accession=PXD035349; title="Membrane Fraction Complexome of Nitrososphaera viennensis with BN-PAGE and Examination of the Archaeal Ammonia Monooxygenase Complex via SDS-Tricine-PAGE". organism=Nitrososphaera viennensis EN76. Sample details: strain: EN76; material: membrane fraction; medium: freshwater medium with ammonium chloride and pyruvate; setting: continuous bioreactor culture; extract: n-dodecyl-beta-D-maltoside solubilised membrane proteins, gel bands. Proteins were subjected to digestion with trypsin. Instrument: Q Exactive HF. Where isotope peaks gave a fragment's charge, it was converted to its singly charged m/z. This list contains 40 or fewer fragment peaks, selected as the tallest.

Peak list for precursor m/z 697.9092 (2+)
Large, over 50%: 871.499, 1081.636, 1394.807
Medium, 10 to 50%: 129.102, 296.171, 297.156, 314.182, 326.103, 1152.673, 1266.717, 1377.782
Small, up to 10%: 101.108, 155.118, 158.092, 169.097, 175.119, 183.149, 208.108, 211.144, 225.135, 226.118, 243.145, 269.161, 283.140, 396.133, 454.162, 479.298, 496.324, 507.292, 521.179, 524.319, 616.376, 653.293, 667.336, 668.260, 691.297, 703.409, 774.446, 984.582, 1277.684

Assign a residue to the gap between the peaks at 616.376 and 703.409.
The interval measures 87.033 and matches serine (S), residue mass 87.032.

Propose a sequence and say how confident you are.
KNAPLPASSAGLLR
ID confidence: very high, 99%

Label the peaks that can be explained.
871.499: y9 | 1394.807: parent | 1081.636: y11 | 1152.673: y12 | 1266.717: y13 | 314.182: b3 | 296.171: b3-H2O | 297.156: b3-NH3 | 984.582: y10 | 524.319: b5 | 226.118: b2-NH3 | 243.145: b2 | 101.108: a1 | 703.409: y7 | 211.144: internal PL | 496.324: a5 | 183.149: internal PL-CO | 507.292: b5-NH3 | 175.119: y1 | 774.446: y8 | 169.097: internal AP | 616.376: y6 | 283.140: internal NAP | 158.092: y1-NH3 | 225.135: b2-H2O